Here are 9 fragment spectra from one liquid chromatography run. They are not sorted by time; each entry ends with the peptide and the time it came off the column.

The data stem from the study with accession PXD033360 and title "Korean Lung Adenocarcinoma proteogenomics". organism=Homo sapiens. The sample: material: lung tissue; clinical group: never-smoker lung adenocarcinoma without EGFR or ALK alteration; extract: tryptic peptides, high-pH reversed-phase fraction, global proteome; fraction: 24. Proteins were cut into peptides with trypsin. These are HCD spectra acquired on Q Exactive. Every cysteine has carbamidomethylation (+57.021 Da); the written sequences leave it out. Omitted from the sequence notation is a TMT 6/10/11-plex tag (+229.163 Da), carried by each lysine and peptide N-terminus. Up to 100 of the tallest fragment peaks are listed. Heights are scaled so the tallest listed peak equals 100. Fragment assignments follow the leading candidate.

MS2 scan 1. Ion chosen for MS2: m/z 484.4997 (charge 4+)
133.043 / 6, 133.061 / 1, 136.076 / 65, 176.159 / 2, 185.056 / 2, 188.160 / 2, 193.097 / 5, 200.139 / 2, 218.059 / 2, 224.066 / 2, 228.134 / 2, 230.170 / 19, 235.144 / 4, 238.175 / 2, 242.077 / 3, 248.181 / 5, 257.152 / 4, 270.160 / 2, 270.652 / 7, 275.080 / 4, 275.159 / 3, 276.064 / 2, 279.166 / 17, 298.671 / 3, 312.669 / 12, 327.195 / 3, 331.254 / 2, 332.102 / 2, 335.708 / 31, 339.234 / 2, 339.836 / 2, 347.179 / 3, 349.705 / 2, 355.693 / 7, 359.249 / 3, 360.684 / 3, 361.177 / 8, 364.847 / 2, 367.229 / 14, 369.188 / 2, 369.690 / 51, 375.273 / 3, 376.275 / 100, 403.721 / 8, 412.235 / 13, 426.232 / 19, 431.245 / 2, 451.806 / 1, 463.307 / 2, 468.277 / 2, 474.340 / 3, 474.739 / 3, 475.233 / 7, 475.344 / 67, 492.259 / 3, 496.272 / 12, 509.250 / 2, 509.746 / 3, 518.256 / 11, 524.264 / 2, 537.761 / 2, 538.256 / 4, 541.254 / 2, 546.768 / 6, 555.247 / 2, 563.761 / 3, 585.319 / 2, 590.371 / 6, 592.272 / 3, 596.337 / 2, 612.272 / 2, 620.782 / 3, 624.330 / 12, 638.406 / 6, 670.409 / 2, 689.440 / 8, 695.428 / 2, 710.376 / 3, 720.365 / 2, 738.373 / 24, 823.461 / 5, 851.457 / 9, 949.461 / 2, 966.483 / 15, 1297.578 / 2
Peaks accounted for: y(1) = 376.28; y(2) = 475.34; immonium Y = 136.08; b(4)++ = 369.69; b(4) = 738.37; intact tag = 230.17; b(5)++ = 426.23; b(6) = 966.48; b(1) = 367.23; b(3)++ = 312.67; b(2) = 496.27; b(3) = 624.33; b(5) = 851.46; b(4)-NH3++ = 361.18; b(6)-NH3++ = 475.23; immonium C(cam) = 133.04; y(3) = 638.41; a(5) = 823.46; int(CGG) = 275.08; b(7)++ = 563.76; b(6)-H2O++ = 474.74; b(9)++ = 620.78; y(1)-NH3 = 359.25; b(4)-H2O++ = 360.68; b(8)++ = 592.27; a(4) = 710.38; y(4) = 695.43; b(10) = 1297.58; int(CG) = 218.06; b(7)-NH3++ = 555.25; b(6)-NH3 = 949.46; a(3) = 596.34; int(NI-CO) = 200.14; a(1) = 339.23; y(2)++ = 238.18; int(NI) = 228.13; b(9)-NH3++ = 612.27; y(11)++ = 720.37; int(CGGG) = 332.10; a(2) = 468.28; int(DC) = 276.06
Candidates, best first:
1. HEQNIDCGGGYVK - confident
Elution time: 96.4 minutes

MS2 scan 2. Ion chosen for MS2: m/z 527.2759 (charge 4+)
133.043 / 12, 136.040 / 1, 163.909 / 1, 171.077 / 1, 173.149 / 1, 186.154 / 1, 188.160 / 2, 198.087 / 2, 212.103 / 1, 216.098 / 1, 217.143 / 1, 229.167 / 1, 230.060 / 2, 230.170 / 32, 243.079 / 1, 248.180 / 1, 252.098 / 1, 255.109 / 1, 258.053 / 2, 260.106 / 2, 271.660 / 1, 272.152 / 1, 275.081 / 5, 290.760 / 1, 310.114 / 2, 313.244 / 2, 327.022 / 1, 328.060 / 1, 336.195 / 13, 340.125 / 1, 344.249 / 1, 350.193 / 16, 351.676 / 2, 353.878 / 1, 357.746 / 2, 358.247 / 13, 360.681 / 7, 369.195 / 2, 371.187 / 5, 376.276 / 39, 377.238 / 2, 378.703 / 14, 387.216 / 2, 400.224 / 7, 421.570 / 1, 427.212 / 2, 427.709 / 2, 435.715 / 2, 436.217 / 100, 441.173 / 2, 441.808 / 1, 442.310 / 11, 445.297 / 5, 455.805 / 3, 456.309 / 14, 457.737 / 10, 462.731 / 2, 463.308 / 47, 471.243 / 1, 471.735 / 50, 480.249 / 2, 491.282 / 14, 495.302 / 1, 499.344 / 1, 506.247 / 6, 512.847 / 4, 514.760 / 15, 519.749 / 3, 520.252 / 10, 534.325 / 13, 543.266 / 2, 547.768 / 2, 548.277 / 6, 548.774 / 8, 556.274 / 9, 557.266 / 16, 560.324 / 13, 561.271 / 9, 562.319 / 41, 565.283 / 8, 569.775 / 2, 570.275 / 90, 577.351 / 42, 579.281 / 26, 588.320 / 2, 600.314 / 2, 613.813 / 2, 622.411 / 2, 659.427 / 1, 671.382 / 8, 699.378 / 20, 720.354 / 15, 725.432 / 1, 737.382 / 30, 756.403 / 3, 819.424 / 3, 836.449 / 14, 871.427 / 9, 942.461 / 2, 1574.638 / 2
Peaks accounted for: b(6)++ = 436.22; b(9)-H2O++ = 570.28; b(7)++ = 471.74; y(2) = 463.31; y(3) = 577.35; b(3) = 562.32; y(1) = 376.28; intact tag = 230.17; y(4) = 737.38; b(9)++ = 579.28; b(4) = 699.38; b(4)++ = 350.19; y(4)-NH3 = 720.35; b(5)++ = 378.70; b(2) = 491.28; y(5) = 836.45; a(3) = 534.33; y(3)-NH3 = 560.32; immonium C(cam) = 133.04; b(6) = 871.43; a(4) = 671.38; y(4)-NH3++ = 360.68; int(CN) = 275.08; y(2)-H2O = 445.30; b(8)-H2O++ = 519.75; y(5)-NH3 = 819.42; b(5) = 756.40; int(VC) = 260.11; b(7)-H2O++ = 462.73; y(4)++ = 369.20; b(7) = 942.46; int(HGD) = 310.11; int(NT-H2O) = 198.09; b(1) = 377.24; b(6)-H2O++ = 427.21; int(NT) = 216.10
Candidates, best first:
1. FNAHGDANTIVCNSK - confident
Elution time: 112.1 minutes

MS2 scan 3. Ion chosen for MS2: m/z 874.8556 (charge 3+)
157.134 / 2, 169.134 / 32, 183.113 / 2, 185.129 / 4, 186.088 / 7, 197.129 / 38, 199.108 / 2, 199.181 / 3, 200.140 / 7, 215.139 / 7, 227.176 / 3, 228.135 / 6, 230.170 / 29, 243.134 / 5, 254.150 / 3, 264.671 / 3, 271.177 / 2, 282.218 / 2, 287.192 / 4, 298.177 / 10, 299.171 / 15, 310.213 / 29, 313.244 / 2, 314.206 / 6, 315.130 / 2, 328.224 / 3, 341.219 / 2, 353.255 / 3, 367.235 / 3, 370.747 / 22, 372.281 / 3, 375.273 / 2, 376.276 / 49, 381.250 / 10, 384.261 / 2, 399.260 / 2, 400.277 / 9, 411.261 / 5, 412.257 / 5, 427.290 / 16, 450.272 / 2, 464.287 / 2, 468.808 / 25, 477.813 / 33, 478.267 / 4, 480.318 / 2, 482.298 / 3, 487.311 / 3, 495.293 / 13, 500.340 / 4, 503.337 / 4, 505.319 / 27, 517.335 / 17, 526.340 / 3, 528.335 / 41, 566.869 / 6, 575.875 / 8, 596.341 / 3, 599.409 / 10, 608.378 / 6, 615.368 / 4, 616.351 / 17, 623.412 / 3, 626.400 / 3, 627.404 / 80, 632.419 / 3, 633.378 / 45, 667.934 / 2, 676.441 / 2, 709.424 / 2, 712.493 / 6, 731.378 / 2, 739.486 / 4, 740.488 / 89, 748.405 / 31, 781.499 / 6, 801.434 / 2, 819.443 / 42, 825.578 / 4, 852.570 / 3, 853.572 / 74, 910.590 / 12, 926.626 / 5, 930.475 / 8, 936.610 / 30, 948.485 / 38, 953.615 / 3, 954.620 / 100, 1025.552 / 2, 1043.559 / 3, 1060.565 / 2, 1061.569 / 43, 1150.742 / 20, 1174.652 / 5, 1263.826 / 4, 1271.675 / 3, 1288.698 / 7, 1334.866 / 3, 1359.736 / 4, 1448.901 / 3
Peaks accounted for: b(7) = 954.62; b(5) = 740.49; b(4) = 627.40; b(6) = 853.57; y(1) = 376.28; y(3) = 633.38; y(7) = 1061.57; y(5) = 819.44; b(3) = 528.34; int(PV) = 197.13; y(6) = 948.49; int(PV-CO) = 169.13; y(4) = 748.41; b(7)-H2O = 936.61; intact tag = 230.17; int(PVL) = 310.21; y(2) = 505.32; b(9) = 1150.74; y(3)-NH3 = 616.35; int(VLLT) = 427.29; int(LAN) = 299.17; int(PVLAN) = 495.29; int(PVLA) = 381.25; a(4) = 599.41; int(TPV) = 298.18; b(2) = 400.28; y(6)-H2O = 930.48; int(QV-CO) = 200.14; y(9) = 1288.70; int(LT) = 215.14; int(AN) = 186.09; int(PVLANI) = 608.38; a(5) = 712.49; int(QV) = 228.14; int(LTPV) = 411.26; int(LE) = 243.13; a(7) = 926.63; y(8) = 1174.65; int(LANI) = 412.26; int(LA) = 185.13; y(10) = 1359.74; a(6) = 825.58; y(3)-H2O = 615.37; a(3) = 500.34; b(10) = 1263.83; b(1) = 287.19; int(LLT) = 328.22; a(2) = 372.28; int(LL-CO) = 199.18; y(2)-H2O = 487.31; int(LL) = 227.18; b(11) = 1334.87; y(9)-NH3 = 1271.68; y(7)-H2O = 1043.56; b(12) = 1448.90; y(4)-NH3 = 731.38; int(LQV) = 341.22; int(TP) = 199.11; int(LA-CO) = 157.13; y(5)-H2O = 801.43; int(ADQ) = 315.13
Candidates, best first:
1. GLQVLLTPVLANILEADQEK - confident
Elution time: 181.2 minutes

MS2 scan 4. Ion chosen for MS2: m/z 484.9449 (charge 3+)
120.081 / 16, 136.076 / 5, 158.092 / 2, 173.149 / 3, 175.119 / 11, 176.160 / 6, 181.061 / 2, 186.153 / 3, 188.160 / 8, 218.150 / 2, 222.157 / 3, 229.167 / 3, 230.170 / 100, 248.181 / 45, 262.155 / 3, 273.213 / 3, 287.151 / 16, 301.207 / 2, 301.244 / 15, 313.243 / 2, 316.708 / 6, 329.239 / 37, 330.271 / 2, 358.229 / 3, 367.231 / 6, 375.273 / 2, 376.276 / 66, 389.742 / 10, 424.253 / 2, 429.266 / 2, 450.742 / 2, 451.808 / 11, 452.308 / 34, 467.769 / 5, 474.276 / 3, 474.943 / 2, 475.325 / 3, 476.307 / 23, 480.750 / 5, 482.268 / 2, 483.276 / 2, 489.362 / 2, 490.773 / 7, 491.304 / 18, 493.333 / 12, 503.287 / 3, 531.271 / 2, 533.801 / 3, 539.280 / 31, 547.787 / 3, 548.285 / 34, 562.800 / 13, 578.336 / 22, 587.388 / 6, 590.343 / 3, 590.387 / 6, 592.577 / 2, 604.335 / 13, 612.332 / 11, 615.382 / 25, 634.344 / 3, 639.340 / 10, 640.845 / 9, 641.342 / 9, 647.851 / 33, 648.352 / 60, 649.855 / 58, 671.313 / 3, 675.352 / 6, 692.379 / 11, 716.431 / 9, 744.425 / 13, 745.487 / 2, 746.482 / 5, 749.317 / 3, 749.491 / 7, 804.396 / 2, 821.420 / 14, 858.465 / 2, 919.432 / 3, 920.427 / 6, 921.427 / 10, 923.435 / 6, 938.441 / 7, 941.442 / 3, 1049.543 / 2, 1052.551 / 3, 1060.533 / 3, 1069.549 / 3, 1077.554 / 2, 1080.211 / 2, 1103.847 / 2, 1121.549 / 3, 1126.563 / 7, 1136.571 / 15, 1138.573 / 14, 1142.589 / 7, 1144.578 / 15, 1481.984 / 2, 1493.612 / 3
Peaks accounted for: intact tag = 230.17; y(1) = 376.28; b(1) = 329.24; b(7)++ = 539.28; b(3)-NH3 = 615.38; b(2) = 476.31; y(3) = 578.34; y(2) = 491.30; immonium F = 120.08; a(1) = 301.24; y(5) = 821.42; b(4)-NH3 = 744.43; y(7)++ = 562.80; y(4) = 692.38; b(3)++ = 316.71; y(4)-NH3 = 675.35; y(6)-NH3++ = 480.75; b(7)-NH3 = 1060.53; y(2)-NH3 = 474.28; b(7) = 1077.55; b(5)-NH3 = 858.47; y(5)-NH3 = 804.40
Candidates, best first:
1. VFRENSDK - confident
Elution time: 92.8 minutes

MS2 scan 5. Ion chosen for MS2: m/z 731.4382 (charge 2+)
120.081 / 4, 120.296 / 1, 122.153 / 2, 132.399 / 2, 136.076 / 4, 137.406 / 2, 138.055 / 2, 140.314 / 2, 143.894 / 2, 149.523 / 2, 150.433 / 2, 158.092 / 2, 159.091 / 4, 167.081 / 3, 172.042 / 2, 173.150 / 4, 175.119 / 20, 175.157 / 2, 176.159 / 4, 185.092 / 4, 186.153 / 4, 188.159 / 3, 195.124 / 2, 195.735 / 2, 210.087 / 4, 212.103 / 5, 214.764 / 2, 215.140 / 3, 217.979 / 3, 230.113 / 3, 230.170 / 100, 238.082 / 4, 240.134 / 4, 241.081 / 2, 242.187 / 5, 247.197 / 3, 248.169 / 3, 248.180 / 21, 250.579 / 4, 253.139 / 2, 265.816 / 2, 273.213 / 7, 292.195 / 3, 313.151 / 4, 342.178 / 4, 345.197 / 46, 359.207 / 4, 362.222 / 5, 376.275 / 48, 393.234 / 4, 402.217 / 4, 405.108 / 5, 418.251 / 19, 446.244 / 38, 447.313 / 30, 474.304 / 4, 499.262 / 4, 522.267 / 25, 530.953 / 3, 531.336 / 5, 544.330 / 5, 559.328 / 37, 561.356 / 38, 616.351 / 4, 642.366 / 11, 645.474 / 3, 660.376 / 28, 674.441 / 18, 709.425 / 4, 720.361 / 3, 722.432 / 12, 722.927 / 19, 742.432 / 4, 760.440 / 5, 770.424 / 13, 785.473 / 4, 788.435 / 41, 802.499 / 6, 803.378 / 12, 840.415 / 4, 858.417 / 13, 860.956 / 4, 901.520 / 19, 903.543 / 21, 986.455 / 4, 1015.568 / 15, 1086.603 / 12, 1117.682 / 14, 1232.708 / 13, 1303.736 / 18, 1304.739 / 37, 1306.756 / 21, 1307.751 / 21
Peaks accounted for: intact tag = 230.17; y(1) = 376.28; b(1) = 345.20; b(5) = 788.44; y(3) = 561.36; b(2) = 446.24; b(3) = 559.33; y(2) = 447.31; b(4) = 660.38; y(6) = 903.54; a(2) = 418.25; precursor-NH3++ = 722.93; b(6) = 901.52; y(4) = 674.44; b(7) = 1015.57; y(8) = 1117.68; b(5)-H2O = 770.42; b(8) = 1086.60; precursor-H2O++ = 722.43; b(4)-H2O = 642.37; y(5) = 802.50; y(3)-NH3 = 544.33; a(3) = 531.34; a(5) = 760.44; int(TQ-H2O) = 212.10; y(5)-NH3 = 785.47; int(TL) = 215.14; int(TQ) = 230.11
Candidates, best first:
1. DTLTQLNAK - confident
Elution time: 125.2 minutes

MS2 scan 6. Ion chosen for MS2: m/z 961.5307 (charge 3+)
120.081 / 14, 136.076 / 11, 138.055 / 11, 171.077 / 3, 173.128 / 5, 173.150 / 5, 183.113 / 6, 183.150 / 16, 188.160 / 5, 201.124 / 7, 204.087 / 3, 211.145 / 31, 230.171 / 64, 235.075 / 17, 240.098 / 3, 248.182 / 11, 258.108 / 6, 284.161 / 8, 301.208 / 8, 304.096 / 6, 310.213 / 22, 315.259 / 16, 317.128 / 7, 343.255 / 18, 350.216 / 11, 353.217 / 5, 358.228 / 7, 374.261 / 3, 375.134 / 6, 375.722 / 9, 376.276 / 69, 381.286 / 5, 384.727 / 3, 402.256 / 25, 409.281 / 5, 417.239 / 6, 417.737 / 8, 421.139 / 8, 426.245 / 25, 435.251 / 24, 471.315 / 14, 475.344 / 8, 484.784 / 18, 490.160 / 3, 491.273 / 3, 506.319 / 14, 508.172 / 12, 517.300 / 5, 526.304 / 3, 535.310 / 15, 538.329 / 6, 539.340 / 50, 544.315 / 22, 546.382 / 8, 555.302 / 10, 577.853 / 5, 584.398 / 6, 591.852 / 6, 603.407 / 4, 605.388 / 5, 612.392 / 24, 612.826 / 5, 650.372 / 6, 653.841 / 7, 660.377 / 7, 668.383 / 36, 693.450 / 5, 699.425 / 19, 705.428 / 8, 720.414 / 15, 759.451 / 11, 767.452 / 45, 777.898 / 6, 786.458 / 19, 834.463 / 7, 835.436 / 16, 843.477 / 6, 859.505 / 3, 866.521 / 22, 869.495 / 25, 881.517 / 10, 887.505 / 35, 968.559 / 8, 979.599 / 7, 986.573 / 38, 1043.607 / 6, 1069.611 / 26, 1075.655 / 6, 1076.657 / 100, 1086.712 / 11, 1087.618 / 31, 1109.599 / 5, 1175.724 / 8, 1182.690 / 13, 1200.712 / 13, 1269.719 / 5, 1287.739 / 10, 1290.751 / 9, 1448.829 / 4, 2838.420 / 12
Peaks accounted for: y(7) = 1076.66; y(1) = 376.28; intact tag = 230.17; y(2) = 539.34; y(4) = 767.45; b(8) = 986.57; y(3) = 668.38; b(7) = 887.51; int(PL) = 211.15; b(9) = 1087.62; b(9)-H2O = 1069.61; b(2) = 402.26; b(7)-H2O = 869.50; b(4) = 612.39; y(5) = 866.52; int(VPL) = 310.21; b(6) = 786.46; b(5) = 699.43; int(SM(+15.99)) = 235.08; int(PL-CO) = 183.15; a(3) = 471.32; b(10)-H2O = 1182.69; b(10) = 1200.71; immonium Y = 136.08; b(11) = 1287.74; y(9) = 1290.75; b(8)-H2O = 968.56; y(8) = 1175.72; b(1) = 301.21; int(M(+15.99)SAD) = 421.14; int(LS) = 201.12; y(6) = 979.60; int(LS-H2O) = 183.11; y(3)-H2O = 650.37; a(4) = 584.40; int(LS-CO) = 173.13; int(VPLV) = 409.28; b(11)-H2O = 1269.72; y(11) = 1448.83; a(7) = 859.51; a(2) = 374.26
Candidates, best first:
1. ATPLSSTVTLSM(+15.99)SADVPLVVEYK - confident
Elution time: 169.6 minutes

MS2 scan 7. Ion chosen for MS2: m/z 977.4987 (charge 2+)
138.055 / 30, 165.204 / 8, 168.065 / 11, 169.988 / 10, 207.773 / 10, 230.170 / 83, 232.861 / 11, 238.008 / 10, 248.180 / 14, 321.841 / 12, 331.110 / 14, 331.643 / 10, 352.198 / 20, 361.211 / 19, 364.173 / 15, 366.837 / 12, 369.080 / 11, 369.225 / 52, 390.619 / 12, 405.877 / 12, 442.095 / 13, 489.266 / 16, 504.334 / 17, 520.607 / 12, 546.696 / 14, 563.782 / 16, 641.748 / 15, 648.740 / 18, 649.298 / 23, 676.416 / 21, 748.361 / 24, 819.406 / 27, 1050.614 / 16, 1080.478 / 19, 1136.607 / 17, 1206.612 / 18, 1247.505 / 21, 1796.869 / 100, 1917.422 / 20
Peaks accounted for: intact tag = 230.17; y(3) = 369.23; b(5) = 819.41; b(4) = 748.36; b(3) = 649.30; y(6) = 676.42; y(3)-NH3 = 352.20; b(1) = 361.21; b(7) = 1080.48; y(11) = 1206.61; b(2) = 489.27
Candidates, best first:
1. MQCVATCPTPPLPPR - confident
Elution time: 136.0 minutes

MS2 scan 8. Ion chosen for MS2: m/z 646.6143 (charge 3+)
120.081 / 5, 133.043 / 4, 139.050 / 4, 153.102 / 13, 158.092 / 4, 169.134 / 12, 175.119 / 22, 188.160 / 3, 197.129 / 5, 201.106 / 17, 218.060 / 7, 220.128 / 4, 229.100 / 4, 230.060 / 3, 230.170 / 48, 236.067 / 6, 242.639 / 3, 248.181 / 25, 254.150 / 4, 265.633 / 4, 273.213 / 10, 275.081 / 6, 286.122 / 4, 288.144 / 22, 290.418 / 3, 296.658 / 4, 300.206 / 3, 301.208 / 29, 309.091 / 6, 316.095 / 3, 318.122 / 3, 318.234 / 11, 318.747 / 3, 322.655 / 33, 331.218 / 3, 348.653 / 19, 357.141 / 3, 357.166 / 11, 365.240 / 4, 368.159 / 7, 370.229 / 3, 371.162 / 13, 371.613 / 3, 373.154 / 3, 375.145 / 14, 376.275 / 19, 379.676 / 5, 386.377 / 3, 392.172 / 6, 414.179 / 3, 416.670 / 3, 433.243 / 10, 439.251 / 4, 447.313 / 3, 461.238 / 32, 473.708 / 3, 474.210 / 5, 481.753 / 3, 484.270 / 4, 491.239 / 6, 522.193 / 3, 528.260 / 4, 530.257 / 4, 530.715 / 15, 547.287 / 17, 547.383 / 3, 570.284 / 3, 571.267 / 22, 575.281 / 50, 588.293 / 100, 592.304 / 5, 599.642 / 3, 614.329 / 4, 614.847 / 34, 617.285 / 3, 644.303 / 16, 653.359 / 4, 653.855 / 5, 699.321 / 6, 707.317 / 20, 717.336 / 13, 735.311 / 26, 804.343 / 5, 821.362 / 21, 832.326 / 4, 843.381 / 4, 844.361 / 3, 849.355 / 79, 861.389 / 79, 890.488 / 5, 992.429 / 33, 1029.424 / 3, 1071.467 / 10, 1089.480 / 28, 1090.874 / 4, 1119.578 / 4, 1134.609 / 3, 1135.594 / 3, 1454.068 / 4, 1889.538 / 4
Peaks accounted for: y(5) = 588.29; y(8) = 861.39; b(5) = 849.36; b(3) = 575.28; intact tag = 230.17; y(9) = 992.43; b(2) = 461.24; b(1) = 301.21; y(10) = 1089.48; b(4) = 735.31; y(5)-NH3 = 571.27; y(1) = 175.12; a(5) = 821.36; a(4) = 707.32; int(PM-CO) = 201.11; a(3) = 547.29; y(3)-NH3 = 375.15; y(6) = 717.34; int(PV-CO) = 169.13; a(2) = 433.24; a(1) = 273.21; y(10)-H2O = 1071.47; int(GC) = 218.06; y(3) = 392.17; y(4) = 491.24; int(CN) = 275.08; y(6)-H2O = 699.32; y(4)-NH3 = 474.21; int(PV) = 197.13; y(8)-H2O = 843.38; immonium C(cam) = 133.04; int(PMG) = 286.12; y(1)-NH3 = 158.09; int(PM) = 229.10; int(PVG) = 254.15; b(5)-NH3 = 832.33; y(8)-NH3 = 844.36; int(PVGC) = 414.18; y(2)-NH3 = 318.12; int(PMGS) = 373.15
Candidates, best first:
1. ACNCNPMGSEPVGCR - confident
Elution time: 103.0 minutes

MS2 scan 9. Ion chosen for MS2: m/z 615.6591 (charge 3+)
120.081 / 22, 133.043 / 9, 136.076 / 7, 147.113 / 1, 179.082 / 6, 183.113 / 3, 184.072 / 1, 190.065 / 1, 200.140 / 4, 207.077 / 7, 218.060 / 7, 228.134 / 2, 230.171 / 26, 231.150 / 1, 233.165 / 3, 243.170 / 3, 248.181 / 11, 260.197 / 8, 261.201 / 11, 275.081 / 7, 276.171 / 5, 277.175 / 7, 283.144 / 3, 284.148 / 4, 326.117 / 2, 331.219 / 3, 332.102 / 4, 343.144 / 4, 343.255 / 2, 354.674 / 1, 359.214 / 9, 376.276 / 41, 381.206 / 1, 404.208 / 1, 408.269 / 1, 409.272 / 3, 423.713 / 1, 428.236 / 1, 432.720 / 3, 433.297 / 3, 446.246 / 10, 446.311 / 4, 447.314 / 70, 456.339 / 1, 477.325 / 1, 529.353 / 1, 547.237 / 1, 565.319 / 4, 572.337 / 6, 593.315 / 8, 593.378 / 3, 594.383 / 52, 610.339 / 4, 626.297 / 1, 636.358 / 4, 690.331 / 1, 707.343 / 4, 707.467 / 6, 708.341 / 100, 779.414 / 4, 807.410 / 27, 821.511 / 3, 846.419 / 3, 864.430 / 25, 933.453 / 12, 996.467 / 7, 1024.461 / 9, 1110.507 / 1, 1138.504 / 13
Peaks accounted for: b(4) = 708.34; y(2) = 447.31; y(3) = 594.38; y(1) = 376.28; b(5) = 807.41; intact tag = 230.17; b(6) = 864.43; immonium F = 120.08; b(8) = 1138.50; b(2) = 446.25; b(1) = 359.21; immonium C(cam) = 133.04; b(7) = 1024.46; b(3) = 593.32; int(GC) = 218.06; a(7) = 996.47; int(CN) = 275.08; y(4) = 707.47; int(NL-CO) = 200.14; int(GCN) = 332.10; a(5) = 779.41; a(3) = 565.32; y(5) = 821.51; a(1) = 331.22; b(6)-H2O = 846.42; int(NL) = 228.13; a(8) = 1110.51; b(4)-H2O = 690.33; int(GC-CO) = 190.07; b(2)-H2O = 428.24
Candidates, best first:
1. ESFDVGCNLFAK - confident
Elution time: 160.8 minutes